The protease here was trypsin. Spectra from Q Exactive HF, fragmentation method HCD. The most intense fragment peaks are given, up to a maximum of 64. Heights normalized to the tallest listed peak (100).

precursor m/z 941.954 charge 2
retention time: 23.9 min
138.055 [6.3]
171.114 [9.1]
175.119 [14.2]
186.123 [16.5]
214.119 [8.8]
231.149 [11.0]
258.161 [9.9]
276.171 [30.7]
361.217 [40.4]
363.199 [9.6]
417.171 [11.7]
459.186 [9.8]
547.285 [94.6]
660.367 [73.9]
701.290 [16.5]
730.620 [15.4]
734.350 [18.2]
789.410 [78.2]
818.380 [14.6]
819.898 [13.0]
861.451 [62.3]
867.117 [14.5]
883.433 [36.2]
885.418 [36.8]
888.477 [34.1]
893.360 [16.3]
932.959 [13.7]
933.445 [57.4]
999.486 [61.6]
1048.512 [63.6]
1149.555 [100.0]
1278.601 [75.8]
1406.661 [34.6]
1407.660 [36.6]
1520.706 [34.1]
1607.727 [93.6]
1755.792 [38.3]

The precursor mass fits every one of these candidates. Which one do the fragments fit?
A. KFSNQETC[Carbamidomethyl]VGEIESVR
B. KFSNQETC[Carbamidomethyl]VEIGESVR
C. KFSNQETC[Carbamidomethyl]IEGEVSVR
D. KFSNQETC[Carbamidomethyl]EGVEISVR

B = KFSNQETC[Carbamidomethyl]VEIGESVR. Matched b and y ion counts: 13 for A, 15 for B, 12 for C and 12 for D.

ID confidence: 99%
Peaks accounted for: 171.114 [int(IG)] | 175.119 [y1] | 258.161 [b2-H2O] | 276.171 [b2] | 361.217 [y3] | 363.199 [b3] | 459.186 [int(SNQE)] | 547.285 [y5] | 660.367 [y6] | 734.350 [b6] | 789.410 [y7] | 818.380 [b7-NH3] | 888.477 [y8] | 932.959 [parent-H2O++] | 933.445 [parent-NH3++] | 1048.512 [y9] | 1149.555 [y10] | 1278.601 [y11] | 1406.661 [y12] | 1407.660 [y12 13C] | 1520.706 [y13] | 1607.727 [y14]